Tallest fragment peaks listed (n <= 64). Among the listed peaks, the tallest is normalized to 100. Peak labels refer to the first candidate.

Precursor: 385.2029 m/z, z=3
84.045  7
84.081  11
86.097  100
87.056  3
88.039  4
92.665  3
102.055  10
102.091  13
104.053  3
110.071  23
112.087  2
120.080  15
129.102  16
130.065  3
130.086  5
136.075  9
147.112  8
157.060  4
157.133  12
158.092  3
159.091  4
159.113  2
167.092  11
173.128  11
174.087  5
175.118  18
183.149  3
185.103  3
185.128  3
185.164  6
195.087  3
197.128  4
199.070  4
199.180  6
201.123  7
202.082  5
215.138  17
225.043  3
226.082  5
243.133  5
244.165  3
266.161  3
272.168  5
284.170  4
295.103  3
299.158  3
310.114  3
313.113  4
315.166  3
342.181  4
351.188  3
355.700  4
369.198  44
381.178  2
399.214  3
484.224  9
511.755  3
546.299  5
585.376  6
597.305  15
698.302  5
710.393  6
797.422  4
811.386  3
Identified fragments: 175.118 -> y1; 369.198 -> y2; 185.103 -> y2++; 484.224 -> y3; 597.305 -> y4; 299.158 -> y4++; 710.393 -> y5; 355.700 -> y5++; 797.422 -> y6; 399.214 -> y6++; 243.133 -> b2; 158.092 -> y1-NH3; 351.188 -> y2-H2O; 511.755 -> y8-H2O++; 215.138 -> a2; 173.128 -> int SL-CO; 174.087 -> int NS-CO; 201.123 -> int SL; 202.082 -> int NS; 310.114 -> int DH(cam); 315.166 -> int NSL; 84.045 -> E-H2O immonium; 86.097 -> L/I immonium; 87.056 -> N immonium; 88.039 -> D immonium; 102.055 -> E immonium; 110.071 -> H immonium; 112.087 -> R-NH3 immonium
Proposed sequence: LENSLLDH(cam)R - 0.90
Chemical formula: C48H80N16O17; Calculated mass: 1152.5887 Da; Error: -1.6 ppm; Backbone bonds with an ion: 7 of 8; Observed mass: 1152.587 Da; Order taken from the database: L1-E2

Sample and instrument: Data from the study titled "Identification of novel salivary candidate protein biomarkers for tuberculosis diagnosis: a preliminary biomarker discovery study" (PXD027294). Sample species: Homo sapiens. Conditions of this sample: material: saliva. Proteolysis: trypsin. Setup: Q Exactive, HCD.